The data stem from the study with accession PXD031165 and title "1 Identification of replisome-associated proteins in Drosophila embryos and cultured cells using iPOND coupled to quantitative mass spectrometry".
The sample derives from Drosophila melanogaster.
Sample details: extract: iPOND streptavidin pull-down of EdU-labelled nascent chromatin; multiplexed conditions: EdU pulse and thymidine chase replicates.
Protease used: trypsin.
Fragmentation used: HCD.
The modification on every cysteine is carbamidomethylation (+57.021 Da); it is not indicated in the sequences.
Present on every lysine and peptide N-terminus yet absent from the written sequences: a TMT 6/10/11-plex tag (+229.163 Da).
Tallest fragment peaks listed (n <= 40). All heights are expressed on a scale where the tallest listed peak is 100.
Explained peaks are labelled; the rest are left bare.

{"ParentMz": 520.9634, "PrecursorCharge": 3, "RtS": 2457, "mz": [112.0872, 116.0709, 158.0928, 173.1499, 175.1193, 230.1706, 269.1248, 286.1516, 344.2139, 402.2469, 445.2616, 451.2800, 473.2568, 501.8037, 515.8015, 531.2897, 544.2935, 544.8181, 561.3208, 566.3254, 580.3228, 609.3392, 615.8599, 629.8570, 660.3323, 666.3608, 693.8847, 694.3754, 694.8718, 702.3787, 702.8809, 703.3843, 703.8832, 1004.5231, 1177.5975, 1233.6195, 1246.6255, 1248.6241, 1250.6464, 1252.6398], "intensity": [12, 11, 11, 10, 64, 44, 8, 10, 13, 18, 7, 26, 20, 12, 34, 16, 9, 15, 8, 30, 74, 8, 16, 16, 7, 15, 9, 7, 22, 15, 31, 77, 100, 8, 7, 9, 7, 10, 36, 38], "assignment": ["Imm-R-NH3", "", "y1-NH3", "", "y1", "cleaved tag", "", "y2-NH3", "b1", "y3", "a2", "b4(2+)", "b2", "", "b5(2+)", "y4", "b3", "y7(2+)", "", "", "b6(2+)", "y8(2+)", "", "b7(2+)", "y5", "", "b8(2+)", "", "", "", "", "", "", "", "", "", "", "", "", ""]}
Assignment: NEAKEEVQR
Conf.: near certain
PTMs: only the fixed ones; Molecular formula: C60[13C]8H115N17[15N]2O22; Calculated mass: 1559.8673 Da; Mass error: +0.7 ppm; Residues whose order the peaks leave open: none